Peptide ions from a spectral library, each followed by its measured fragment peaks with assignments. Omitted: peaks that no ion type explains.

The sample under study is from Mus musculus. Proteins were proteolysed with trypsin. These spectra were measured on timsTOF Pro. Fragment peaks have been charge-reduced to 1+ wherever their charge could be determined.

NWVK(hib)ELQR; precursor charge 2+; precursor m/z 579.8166
273.135	13	a_2
283.120	2	b_2-H2O
301.128	7	b_2
303.176	4	y_2
372.206	2	a_3
399.231	1	y_3-NH3
400.197	11	b_3
416.261	6	y_3
545.303	19	y_4
614.330	6	b_4
741.430	3	y_5-H2O
743.376	2	b_5
759.435	80	y_5
840.495	2	y_6-H2O
841.481	1	y_6-NH3
858.504	91	y_6
1027.557	4	y_7-NH3
1044.582	13	y_7
1158.625	100	parent
Est. probability: 90%

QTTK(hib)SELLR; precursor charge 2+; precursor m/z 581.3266
288.202	3	y_2
313.155	1	b_3-H2O
401.284	5	y_3
457.763	2	y_7-H2O²⁺
466.773	4	y_7²⁺
527.280	3	b_4-H2O
528.268	9	b_4-NH3
530.329	12	y_4
599.347	4	y_5-H2O
615.295	4	b_5-NH3
617.360	59	y_5
744.344	2	b_6-NH3
831.489	18	y_6
857.423	2	b_7-NH3
932.543	32	y_7
970.514	4	b_8-NH3
1033.589	13	y_8
1161.645	100	parent
Est. probability: 90%